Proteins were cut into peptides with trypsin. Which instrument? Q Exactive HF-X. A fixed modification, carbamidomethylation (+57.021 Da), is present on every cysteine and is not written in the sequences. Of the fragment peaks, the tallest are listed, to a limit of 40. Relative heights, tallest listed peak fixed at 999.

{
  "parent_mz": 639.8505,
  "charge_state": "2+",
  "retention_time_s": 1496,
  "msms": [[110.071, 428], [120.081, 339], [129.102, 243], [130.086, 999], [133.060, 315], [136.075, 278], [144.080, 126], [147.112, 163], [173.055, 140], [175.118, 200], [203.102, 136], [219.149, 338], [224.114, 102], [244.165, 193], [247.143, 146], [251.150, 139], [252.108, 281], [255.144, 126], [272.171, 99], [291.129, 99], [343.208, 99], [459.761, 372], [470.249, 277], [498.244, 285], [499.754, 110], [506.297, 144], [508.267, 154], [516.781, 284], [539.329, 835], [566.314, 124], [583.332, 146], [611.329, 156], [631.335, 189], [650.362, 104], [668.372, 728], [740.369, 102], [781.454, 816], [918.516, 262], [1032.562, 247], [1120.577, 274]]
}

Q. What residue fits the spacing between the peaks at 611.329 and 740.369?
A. Gap 129.040: glutamate (E), residue mass 129.043.

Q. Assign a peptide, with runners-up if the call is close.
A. FVNHIEPVAPR 99%

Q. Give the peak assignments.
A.
- y5, 539.329
- y7, 781.454
- y6, 668.372
- Imm-H, 110.071
- y8²⁺, 459.761
- Imm-F, 120.081
- a2, 219.149
- b4, 498.244
- y9²⁺, 516.781
- NH internal, 252.108
- a4, 470.249
- y8, 918.516
- y9, 1032.562
- y1, 175.118
- parent-NH3²⁺, 631.335
- b5, 611.329
- y9-NH3²⁺, 508.267
- b2, 247.143
- a5, 583.332
- HI internal, 251.150
- y2-NH3, 255.144
- y10²⁺, 566.314
- y6-H2O, 650.362
- b6, 740.369
- NH-CO internal, 224.114
- y2, 272.171
- y3, 343.208

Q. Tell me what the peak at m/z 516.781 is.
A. The m/z 516.781 peak is y9²⁺, meaning the last 9 residues (NHIEPVAPR), charge 2+.

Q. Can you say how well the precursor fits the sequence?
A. We calculate m/z 639.8513, so the error is -1.3 ppm.

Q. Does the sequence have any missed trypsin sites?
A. None.

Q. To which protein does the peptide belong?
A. Alkyl hydroperoxide reductase Rv2159c (Rv2159c, O06218, Mycobacterium tuberculosis), residues 3 to 13.